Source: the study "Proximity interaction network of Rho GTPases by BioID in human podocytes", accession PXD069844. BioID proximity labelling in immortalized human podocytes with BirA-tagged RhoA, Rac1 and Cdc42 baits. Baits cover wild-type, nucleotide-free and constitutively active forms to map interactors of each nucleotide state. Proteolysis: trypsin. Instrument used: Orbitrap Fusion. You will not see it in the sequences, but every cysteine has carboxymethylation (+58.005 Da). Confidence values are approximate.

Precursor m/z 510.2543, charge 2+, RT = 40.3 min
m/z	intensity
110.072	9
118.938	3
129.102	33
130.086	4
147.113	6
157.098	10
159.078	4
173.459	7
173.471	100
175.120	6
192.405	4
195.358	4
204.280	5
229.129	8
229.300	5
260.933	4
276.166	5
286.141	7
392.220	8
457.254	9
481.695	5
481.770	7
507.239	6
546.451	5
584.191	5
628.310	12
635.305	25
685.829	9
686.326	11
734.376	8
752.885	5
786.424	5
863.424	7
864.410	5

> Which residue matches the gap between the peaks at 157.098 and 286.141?
Peak-to-peak difference 129.043; matches glutamate (E), residue mass 129.043.

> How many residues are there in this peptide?
Number of residues: 11.

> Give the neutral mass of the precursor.
1018.494 Da, found by subtracting 1.00728 from the m/z and multiplying the difference by 2.

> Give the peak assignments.
129.102 [a(2)], 130.086 [y(1)-17], 147.113 [y(1)], 157.098 [b(2)], 286.141 [b(3)], 392.220 [y(4)], 507.239 [y(5)], 628.310 [b(7)], 635.305 [y(7)], 734.376 [y(8)], 863.424 [y(9)]

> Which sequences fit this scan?
#1 GVEVGADTGSK (0.99)

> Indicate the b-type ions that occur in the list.
b2, b3 and b7.

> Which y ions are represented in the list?
y1, y4, y5, y7, y8 and y9.

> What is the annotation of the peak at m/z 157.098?
You are looking at b(2) at m/z 157.098, which corresponds to the first 2 residues (GV), charge 1+.